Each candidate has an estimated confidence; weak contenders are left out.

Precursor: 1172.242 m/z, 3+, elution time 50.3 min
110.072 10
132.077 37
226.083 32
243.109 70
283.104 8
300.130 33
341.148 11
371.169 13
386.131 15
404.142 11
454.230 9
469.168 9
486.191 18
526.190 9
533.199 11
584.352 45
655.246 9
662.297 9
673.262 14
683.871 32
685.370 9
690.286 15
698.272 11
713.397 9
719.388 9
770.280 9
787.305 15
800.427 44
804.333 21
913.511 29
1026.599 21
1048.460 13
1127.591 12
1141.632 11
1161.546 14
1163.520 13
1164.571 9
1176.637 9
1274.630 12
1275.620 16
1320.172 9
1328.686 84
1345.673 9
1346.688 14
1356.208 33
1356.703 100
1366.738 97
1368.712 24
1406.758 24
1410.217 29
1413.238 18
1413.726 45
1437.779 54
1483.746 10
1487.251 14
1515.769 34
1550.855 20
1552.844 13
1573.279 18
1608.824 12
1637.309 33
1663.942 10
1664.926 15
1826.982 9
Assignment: NQGADGFNPFDVMASHYIIAPQDIISEPLQAR [0.99]
Modified residues: none
Chemical formula: C156H236N42O49S
Protein match: Inosine/uridine-preferring nucleoside hydrolase (Celly_1373, F0RHT6)
Location: 275-306
Protein's organism: Cellulophaga lytica
Order taken from the database: N1-Q2, G6-F7, P9-F10, V12-H16, P21-Q22, P28-R32
Assigned peaks: 1356.703 = y(24)(2+) iso1; 1366.738 = y(12); 243.109 = b(2); 1437.779 = y(13); 584.352 = y(5); 800.427 = y(7); 300.130 = b(3); 1356.208 = y(24)(2+); 683.871 = y(12)(2+); 226.083 = b(2)-NH3; 913.511 = y(8); 1026.599 = y(9); 804.333 = b(8); 1550.855 = y(14); 1413.238 = y(25)(2+); 486.191 = b(5); 690.286 = b(7); 787.305 = b(8)-NH3; 673.262 = b(7)-NH3; 371.169 = b(4); 1048.460 = b(10); 1141.632 = y(10); 341.148 = internal PQD; 1663.942 = y(15); 110.072 = imm(H); 713.397 = y(6); 454.230 = internal PQDI; 469.168 = b(5)-NH3; 719.388 = y(13)(2+); 526.190 = b(6)-NH3; 1176.637 = y(21)(2+); 1826.982 = y(16); 283.104 = b(3)-NH3

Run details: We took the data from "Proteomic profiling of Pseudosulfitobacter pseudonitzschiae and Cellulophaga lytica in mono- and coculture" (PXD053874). Species listed for the study: Cellulophaga lytica and Pseudosulfitobacter pseudonitzschiae. Recorded for this sample: material: cells from agar colonies; medium: RMAR agar (1.2% agar). The digest was prepared with trypsin. The instrument in this experiment was Orbitrap Exploris 480; ions were fragmented by HCD.